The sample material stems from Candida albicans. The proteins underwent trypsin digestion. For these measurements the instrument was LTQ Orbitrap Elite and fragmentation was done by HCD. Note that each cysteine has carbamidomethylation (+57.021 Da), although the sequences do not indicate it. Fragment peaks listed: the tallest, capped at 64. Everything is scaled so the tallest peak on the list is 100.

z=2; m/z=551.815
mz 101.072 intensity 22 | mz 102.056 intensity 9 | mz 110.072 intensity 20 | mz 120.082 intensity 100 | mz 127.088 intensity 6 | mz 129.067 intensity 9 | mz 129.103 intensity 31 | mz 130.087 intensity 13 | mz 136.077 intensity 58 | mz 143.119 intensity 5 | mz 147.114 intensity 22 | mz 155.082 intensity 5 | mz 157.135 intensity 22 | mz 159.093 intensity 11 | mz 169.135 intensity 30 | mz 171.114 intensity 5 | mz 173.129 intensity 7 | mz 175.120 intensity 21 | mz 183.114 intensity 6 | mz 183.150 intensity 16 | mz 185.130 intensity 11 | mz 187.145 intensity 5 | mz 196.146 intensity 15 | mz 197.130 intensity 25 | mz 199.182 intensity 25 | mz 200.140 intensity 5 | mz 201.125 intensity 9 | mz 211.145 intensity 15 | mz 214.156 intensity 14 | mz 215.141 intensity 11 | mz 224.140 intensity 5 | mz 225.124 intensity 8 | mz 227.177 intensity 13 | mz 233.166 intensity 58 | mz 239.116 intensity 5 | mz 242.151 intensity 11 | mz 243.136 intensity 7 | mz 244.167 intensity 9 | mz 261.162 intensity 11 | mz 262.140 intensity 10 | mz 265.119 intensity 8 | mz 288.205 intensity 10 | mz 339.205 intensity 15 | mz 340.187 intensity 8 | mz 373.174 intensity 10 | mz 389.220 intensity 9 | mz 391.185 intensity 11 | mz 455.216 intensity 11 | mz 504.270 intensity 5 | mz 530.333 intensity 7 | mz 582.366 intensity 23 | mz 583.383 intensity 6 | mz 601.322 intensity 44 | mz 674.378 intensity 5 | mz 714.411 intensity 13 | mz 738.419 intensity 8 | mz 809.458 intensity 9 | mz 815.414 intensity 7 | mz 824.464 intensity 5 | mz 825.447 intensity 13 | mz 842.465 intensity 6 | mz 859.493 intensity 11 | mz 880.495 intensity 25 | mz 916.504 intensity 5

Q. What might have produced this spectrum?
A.
1) FIQLPIEDK - 99%

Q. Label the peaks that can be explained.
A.
m/z 120.082: imm F
m/z 233.166: a2
m/z 601.322: y5
m/z 129.103: y1-H2O
m/z 101.072: imm Q
m/z 147.114: y1
m/z 339.205: internal-QLP
m/z 825.447: y7-NH3
m/z 714.411: y6
m/z 130.087: y1-NH3
m/z 261.162: b2
m/z 391.185: y3
m/z 455.216: internal-PIED
m/z 373.174: y3-H2O
m/z 262.140: y2
m/z 102.056: imm E
m/z 389.220: b3
m/z 340.187: internal-PIE
m/z 842.465: y7
m/z 824.464: b7-NH3
m/z 504.270: y4

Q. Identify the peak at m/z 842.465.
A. Ion: y7. m/z: 842.465. Corresponds to the last 7 residues (QLPIEDK), charge 1+.